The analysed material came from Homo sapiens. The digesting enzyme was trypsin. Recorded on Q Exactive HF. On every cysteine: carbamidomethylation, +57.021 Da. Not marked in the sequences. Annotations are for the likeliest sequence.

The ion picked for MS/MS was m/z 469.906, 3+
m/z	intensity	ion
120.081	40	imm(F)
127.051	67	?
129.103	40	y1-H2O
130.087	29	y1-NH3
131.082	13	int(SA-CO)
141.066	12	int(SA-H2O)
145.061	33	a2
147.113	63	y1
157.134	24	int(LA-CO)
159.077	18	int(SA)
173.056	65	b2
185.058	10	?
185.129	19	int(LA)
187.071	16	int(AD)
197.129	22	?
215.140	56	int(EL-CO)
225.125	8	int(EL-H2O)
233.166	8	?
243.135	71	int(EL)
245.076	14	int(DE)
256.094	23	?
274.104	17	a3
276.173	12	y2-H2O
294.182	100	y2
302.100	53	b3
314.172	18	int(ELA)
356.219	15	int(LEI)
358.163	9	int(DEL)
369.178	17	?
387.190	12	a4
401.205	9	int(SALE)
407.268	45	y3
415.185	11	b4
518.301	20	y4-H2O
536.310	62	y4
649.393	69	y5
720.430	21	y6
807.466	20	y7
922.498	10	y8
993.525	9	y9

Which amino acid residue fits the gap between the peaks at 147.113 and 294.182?
The step is 147.069; phenylalanine (F) has residue mass 147.068 and matches it.

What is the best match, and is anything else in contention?
GDELADSALEIFK
Certainty: 0.99